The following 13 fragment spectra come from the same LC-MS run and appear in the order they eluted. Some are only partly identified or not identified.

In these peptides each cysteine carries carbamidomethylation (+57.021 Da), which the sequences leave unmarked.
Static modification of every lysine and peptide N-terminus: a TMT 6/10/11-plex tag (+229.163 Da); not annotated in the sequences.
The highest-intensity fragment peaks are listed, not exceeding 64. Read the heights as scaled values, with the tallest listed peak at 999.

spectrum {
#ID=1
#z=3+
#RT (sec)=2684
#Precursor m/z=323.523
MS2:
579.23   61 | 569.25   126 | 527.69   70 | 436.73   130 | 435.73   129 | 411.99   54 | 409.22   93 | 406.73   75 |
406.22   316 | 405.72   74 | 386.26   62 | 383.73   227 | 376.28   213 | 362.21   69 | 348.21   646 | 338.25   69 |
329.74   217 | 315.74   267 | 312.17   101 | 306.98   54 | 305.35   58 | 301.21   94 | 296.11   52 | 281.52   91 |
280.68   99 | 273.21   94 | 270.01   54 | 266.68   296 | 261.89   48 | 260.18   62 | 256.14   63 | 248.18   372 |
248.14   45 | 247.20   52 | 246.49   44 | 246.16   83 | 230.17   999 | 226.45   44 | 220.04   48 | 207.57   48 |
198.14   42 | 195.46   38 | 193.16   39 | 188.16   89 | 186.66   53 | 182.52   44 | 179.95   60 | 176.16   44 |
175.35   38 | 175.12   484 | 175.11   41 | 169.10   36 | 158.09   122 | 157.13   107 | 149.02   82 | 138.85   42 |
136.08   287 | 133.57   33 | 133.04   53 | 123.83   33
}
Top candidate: none found

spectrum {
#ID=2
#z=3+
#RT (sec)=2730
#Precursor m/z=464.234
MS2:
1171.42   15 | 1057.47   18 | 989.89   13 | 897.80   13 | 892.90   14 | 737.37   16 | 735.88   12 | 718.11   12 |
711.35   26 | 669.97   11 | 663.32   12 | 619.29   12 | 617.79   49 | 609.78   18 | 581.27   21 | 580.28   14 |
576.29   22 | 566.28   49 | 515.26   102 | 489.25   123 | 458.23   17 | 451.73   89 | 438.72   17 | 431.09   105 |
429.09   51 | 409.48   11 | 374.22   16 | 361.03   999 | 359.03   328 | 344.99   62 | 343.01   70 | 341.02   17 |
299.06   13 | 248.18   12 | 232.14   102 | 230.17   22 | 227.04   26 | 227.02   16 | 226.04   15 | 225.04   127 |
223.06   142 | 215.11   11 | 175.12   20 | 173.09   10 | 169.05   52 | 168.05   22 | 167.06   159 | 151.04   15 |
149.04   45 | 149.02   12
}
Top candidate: SGDSSGRGPEGR 98%
Mods: only the fixed ones
Explained intensity: 19%
Species: Homo sapiens
Peak identities: {"y1": 175.12, "y2-NH3": 215.11, "tag ion": 230.17, "y2": 232.14, "b2": 374.22, "b7++": 438.72, "y9++": 451.73, "y4": 458.23, "b3": 489.25, "y5": 515.26, "b4": 576.29, "b10++": 580.28, "b5": 663.32, "y7-NH3": 711.35, "y11-NH3": 1057.47}

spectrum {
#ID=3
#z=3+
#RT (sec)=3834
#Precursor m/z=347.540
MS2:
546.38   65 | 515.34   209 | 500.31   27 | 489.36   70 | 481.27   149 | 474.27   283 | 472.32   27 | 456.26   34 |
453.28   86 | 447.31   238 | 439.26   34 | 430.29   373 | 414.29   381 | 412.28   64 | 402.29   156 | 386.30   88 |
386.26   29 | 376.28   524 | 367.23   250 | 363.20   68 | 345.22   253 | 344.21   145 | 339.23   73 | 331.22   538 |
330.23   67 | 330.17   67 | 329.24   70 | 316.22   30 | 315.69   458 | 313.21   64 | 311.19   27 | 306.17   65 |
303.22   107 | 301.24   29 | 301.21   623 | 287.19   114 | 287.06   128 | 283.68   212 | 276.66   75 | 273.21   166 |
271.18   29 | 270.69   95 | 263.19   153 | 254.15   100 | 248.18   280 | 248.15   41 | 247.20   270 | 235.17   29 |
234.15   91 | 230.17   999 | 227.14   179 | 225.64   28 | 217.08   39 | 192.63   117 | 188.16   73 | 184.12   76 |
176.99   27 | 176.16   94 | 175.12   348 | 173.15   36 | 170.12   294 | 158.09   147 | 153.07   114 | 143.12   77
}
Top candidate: TVHEGLR 85%
Mods: only the fixed ones
Explained intensity: 33%
Species: Homo sapiens
Peak identities: {"y1-NH3": 158.09, "y1": 175.12, "tag ion": 230.17, "y2-NH3": 271.18, "a1": 303.22, "y5++": 306.17, "b1": 331.22, "y3": 345.22, "a2": 402.29, "b2-H2O": 412.28, "b2": 430.29, "y4-H2O": 456.26, "y4": 474.27}

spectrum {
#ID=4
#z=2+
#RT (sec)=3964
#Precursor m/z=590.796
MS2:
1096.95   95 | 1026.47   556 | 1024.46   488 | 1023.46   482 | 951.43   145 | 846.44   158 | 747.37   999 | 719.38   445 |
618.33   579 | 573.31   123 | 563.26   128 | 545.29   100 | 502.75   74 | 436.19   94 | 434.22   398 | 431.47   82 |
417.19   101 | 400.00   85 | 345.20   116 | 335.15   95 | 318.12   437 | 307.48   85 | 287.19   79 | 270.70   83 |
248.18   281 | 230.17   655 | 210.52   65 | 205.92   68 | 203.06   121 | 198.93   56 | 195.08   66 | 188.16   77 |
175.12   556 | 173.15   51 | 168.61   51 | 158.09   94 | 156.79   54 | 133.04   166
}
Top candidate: GTTEEVCR 85%
Mods: only the fixed ones
Explained intensity: 58%
Peak identities: {"immonium C(cam)": 133.04, "y1-NH3": 158.09, "y1": 175.12, "tag ion": 230.17, "b1": 287.19, "y2-NH3": 318.12, "y2": 335.15, "y3-NH3": 417.19, "y3": 434.22, "y4": 563.26, "b4": 618.33, "a5": 719.38, "b5": 747.37, "b6": 846.44}

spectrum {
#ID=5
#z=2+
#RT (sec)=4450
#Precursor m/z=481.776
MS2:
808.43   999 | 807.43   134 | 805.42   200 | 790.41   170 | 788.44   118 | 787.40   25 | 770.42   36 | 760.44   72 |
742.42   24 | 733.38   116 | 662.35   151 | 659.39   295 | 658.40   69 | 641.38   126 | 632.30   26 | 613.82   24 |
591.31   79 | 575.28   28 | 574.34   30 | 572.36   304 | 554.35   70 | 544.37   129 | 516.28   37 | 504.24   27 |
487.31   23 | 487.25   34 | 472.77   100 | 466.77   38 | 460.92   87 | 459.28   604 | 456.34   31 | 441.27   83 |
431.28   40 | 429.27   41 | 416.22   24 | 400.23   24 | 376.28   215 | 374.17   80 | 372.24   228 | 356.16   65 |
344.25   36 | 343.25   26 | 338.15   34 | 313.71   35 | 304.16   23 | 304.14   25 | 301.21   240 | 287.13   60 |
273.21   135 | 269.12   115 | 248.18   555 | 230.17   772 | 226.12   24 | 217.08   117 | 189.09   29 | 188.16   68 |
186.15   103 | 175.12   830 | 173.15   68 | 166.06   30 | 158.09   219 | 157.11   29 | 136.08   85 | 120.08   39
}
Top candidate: AASLSER 85%
Mods: only the fixed ones
Explained intensity: 58%
Peak identities: {"y1-H2O": 157.11, "y1-NH3": 158.09, "y1": 175.12, "SE-CO internal": 189.09, "SE internal": 217.08, "tag ion": 230.17, "a1": 273.21, "y2-NH3": 287.13, "b1": 301.21, "y2": 304.16, "a2": 344.25, "b2": 372.24, "y3-NH3": 374.17, "a3": 431.28, "b3-H2O": 441.27, "b3": 459.28, "prec-H2O++": 472.77, "y4-NH3": 487.25, "a4": 544.37, "b4-H2O": 554.35, "b4": 572.36, "y5": 591.31, "b5-H2O": 641.38, "b5": 659.39, "y6": 662.35, "a6": 760.44, "b6-H2O": 770.42, "b6": 788.44}

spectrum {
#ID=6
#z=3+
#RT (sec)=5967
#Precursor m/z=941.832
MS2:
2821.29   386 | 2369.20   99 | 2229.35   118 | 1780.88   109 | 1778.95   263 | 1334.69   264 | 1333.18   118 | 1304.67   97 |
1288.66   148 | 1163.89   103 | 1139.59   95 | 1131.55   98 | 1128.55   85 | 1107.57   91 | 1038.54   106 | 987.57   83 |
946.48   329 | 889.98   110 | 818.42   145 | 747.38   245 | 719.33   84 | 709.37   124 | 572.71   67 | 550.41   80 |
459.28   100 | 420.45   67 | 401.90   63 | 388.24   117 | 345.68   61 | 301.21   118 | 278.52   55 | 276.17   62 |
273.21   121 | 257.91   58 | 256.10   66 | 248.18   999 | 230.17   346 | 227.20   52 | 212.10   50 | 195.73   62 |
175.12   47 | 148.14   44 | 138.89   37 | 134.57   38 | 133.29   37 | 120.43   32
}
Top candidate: none found

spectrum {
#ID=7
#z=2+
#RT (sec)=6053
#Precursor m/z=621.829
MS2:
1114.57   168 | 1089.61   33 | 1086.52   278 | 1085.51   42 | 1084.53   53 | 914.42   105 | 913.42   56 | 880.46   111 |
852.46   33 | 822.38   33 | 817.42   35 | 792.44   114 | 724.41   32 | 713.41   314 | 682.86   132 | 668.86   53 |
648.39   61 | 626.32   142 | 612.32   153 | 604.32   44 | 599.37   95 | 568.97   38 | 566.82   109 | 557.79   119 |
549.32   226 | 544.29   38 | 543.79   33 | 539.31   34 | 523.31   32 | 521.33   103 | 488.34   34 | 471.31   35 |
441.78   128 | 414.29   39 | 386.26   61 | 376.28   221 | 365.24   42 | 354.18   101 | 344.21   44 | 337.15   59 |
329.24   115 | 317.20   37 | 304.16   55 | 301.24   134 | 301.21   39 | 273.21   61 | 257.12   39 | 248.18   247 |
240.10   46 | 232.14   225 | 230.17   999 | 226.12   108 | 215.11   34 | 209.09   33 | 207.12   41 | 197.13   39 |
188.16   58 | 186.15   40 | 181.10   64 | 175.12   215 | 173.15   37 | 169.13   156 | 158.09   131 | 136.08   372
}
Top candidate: not identified

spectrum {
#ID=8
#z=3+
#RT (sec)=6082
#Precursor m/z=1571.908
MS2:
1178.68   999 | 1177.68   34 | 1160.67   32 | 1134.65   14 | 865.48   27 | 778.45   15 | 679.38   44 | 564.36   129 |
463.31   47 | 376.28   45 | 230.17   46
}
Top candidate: unidentified

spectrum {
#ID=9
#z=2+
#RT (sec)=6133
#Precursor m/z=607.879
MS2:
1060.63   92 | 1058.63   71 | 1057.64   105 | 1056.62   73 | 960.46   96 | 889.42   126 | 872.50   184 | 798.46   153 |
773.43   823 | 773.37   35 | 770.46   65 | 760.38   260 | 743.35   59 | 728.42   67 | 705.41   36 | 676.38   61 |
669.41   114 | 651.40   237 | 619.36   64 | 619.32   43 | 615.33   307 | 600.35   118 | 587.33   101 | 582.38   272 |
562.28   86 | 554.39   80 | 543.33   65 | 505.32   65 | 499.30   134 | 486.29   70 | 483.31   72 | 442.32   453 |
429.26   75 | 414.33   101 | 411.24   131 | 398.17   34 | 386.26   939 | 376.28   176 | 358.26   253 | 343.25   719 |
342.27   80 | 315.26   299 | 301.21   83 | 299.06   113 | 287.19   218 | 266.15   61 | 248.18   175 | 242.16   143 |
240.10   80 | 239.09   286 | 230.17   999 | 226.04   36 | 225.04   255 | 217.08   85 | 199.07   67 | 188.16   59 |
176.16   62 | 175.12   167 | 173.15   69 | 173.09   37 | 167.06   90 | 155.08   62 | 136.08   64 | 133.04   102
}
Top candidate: IVPGNEK 90%
Mods: only the fixed ones
Explained intensity: 40%
Species: Homo sapiens
Peak identities: {"tag ion": 230.17, "a1": 315.26, "b1": 343.25, "y1-H2O": 358.26, "y1": 376.28, "PGNE internal": 398.17, "a2": 414.33, "b2": 442.32, "y2": 505.32, "y3": 619.36, "y4": 676.38, "y5": 773.43, "y6": 872.50}

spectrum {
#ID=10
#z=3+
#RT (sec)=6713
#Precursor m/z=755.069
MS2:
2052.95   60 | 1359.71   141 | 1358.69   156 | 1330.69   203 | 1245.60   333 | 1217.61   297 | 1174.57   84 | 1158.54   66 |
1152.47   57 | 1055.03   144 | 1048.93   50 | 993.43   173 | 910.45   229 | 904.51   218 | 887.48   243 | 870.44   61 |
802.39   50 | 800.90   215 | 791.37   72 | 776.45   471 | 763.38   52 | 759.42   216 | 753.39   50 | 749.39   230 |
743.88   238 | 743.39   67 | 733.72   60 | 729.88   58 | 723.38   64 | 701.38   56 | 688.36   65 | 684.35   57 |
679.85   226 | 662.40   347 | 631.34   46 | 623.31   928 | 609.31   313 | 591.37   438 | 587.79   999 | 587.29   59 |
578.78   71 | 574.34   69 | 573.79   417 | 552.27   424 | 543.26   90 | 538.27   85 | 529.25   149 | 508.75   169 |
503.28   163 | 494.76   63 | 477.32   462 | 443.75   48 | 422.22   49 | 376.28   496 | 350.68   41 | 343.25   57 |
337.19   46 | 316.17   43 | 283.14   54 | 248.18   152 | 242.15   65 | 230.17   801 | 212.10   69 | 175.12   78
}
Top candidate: unidentified

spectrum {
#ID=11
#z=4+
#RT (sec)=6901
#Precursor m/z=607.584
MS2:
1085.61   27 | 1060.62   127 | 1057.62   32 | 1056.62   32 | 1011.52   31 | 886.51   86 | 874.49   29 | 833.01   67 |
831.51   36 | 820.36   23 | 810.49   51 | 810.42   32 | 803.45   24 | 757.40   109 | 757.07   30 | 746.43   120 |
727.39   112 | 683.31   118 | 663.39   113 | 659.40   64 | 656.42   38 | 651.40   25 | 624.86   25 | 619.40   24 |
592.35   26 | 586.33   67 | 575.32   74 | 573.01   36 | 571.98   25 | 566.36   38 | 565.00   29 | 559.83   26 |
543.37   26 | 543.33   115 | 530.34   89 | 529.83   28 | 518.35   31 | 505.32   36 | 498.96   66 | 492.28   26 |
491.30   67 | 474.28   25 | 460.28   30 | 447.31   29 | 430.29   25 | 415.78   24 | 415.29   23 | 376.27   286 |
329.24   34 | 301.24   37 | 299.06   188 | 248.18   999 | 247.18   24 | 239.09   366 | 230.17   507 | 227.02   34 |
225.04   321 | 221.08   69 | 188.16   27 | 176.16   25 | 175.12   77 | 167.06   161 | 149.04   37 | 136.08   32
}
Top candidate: no peptide assigned

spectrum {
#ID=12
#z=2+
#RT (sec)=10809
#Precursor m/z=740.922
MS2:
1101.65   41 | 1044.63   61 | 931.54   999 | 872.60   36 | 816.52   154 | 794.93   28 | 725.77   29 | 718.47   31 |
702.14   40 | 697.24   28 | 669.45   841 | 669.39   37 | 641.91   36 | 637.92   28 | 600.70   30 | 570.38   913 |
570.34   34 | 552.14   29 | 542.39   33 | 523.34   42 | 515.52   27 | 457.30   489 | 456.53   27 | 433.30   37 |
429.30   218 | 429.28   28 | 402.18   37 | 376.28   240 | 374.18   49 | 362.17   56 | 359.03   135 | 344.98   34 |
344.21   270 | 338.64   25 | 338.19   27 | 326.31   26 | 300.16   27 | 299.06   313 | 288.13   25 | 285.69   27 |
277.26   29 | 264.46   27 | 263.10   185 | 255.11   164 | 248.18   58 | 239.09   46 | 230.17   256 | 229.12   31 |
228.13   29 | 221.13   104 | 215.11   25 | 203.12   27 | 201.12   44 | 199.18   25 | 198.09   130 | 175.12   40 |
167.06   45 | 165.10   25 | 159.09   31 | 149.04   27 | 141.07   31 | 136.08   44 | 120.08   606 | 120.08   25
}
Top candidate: no reliable match

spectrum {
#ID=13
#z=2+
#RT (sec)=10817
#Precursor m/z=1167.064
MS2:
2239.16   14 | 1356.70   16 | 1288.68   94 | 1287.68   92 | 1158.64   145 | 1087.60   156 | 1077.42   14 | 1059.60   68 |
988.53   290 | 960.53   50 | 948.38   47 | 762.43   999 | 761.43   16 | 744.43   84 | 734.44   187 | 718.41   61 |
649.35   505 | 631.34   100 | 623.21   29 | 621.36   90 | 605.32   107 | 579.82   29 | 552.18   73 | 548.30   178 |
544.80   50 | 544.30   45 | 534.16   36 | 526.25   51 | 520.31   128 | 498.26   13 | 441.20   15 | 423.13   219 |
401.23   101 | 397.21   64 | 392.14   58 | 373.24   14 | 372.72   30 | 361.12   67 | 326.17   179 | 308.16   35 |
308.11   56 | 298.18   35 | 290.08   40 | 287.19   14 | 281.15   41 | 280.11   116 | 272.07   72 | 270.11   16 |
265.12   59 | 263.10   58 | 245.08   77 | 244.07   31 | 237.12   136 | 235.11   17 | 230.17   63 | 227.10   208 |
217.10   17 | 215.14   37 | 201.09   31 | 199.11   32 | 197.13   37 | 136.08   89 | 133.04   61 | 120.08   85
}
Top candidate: unassigned

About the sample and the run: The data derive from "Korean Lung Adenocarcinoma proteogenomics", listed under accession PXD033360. The material is from Homo sapiens. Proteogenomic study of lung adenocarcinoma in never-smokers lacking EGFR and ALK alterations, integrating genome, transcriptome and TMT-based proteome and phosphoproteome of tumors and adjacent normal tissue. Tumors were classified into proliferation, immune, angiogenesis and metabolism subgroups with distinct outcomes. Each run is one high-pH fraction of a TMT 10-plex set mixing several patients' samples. The sample: material: lung tissue; clinical group: never-smoker lung adenocarcinoma without EGFR or ALK alteration; extract: tryptic peptides, high-pH reversed-phase fraction, global proteome; fraction: 5. Digestion was done with trypsin. Mass spectrometer: Q Exactive. Fragmentation method: HCD.